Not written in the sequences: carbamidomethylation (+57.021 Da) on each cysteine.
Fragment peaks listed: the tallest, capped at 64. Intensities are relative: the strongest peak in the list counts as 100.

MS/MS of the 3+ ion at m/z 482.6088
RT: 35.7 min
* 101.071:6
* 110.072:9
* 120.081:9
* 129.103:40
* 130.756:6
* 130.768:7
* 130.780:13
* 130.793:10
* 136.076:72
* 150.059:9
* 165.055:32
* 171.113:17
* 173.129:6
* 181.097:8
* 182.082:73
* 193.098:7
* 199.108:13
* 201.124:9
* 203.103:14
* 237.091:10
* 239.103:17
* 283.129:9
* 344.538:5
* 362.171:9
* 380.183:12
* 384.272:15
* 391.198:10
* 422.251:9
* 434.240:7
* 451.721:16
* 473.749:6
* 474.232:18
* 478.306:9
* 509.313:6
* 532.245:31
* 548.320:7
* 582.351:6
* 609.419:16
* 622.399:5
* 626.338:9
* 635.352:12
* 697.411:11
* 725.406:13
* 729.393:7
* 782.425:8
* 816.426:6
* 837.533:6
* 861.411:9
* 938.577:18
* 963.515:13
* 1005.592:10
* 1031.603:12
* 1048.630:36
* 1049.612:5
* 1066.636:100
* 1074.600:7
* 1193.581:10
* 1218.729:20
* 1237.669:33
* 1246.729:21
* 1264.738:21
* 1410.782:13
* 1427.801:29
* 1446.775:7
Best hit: RKVPKDLTQPTY
Estimated confidence: 99%
Formula: C65H108N18O19; Calculated monoisotopic mass: 1444.8038 Da; Matched intensity: 45%; Neutral mass: 1444.805 Da; Order taken from the database: R1-V3, P4-K5, D6-L7
Fragment annotation:
- b9, 1066.636
- y1, 182.082
- imm Y, 136.076
- b9-H2O, 1048.630
- b11, 1264.738
- b11-H2O, 1246.729
- b8, 938.577
- internal-PT-CO, 171.113
- b5, 609.419
- b3, 384.272
- internal-PT, 199.108
- y3, 380.183
- y2, 283.129
- y3-H2O, 362.171
- internal-PT-H2O, 181.097
- imm Q, 101.071
- b7, 837.533
- b10^2, 582.351
- b9-NH3, 1049.612

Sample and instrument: The sample derives from Homo sapiens. Peptides analyzed as is, no protease digest. Acquisition instrument: Q Exactive HF.